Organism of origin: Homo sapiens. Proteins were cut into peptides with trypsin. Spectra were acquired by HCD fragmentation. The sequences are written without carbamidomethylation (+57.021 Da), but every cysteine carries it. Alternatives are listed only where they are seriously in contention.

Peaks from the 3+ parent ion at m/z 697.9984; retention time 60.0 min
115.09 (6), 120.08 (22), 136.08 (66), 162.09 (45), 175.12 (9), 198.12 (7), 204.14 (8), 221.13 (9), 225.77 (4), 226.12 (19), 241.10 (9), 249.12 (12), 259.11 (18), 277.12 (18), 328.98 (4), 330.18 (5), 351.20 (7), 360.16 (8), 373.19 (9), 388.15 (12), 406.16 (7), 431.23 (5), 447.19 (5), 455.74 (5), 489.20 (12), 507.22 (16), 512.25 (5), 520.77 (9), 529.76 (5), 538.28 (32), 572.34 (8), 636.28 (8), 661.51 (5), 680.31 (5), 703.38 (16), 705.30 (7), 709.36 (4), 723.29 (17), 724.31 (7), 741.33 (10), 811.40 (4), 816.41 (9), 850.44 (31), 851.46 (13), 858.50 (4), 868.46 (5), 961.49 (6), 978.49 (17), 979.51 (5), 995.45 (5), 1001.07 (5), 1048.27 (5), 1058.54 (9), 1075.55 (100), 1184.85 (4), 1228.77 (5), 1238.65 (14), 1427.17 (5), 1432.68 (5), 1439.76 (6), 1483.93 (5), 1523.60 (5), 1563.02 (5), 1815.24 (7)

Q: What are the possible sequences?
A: [+42.0106]-FSETFSLYPQFMFHLR - 0.90

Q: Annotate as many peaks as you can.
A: 1075.55: y8; 136.08: imm. Y; 162.09: a1; 538.28: y8^2; 850.44: y6; 120.08: imm. F; 226.12: int PQ; 277.12: b2; 259.11: b2-18; 723.29: b6-18; 978.49: y7; 703.38: y5; 507.22: b4; 489.20: b4-18; 249.12: a2; 388.15: b3-18; 175.12: y1; 373.19: int PQF; 1058.54: y8-17; 572.34: y4; 636.28: b5-18; 406.16: b3; 198.12: int PQ-28; 529.76: y8-17^2

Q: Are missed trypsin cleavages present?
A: Missed cleavages: none.

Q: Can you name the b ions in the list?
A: b2, b3 and b4.